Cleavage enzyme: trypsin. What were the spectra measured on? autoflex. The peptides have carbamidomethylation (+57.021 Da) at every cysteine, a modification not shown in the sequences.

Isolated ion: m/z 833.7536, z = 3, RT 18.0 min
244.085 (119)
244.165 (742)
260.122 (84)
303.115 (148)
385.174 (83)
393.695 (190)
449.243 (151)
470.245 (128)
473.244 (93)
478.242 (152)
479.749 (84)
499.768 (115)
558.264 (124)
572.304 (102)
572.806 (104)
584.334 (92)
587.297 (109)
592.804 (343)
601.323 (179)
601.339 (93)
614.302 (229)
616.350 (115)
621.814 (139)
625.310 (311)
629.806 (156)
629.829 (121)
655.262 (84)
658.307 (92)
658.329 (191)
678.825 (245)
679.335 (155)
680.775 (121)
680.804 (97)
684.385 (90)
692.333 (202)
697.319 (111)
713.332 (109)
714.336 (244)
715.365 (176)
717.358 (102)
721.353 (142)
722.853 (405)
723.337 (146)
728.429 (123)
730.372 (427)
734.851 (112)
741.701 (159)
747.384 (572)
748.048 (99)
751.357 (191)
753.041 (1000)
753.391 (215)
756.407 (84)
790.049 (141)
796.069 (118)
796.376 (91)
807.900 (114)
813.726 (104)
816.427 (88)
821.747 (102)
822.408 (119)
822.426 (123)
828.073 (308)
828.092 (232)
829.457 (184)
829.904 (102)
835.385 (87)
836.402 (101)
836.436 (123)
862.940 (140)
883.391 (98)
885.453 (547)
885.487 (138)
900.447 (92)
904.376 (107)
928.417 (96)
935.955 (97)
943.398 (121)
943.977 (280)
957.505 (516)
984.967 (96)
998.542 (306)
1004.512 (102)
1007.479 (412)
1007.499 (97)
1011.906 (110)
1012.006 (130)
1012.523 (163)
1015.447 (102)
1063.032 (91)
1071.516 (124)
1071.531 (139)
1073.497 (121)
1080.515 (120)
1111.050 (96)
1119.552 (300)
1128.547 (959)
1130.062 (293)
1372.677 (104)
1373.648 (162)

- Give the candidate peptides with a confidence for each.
  - IEPHHTAVLGEGDSVQVENKDPK - 0.99

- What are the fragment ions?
  244.165 (y2+), 393.695 (b7++), 470.245 (y8-H2O++), 499.768 (b9++), 572.304 (y10++), 572.806 (y10++ isotope), 592.804 (b11++), 601.323 (y5+), 614.302 (b5+), 629.806 (y11++), 658.329 (y12++), 678.825 (b13++), 713.332 (y6-NH3+), 714.336 (y13-NH3++), 715.365 (b6+), 722.853 (y13++), 730.372 (y6+), 751.357 (y14++), 753.041 (y21+++), 807.900 (y15++), 828.073 (precursor-NH3+++), 885.453 (b8+), 957.505 (y8+), 998.542 (b9+), 1012.006 (y19++), 1071.531 (y20-H2O++), 1119.552 (b21-H2O++), 1128.547 (b21++)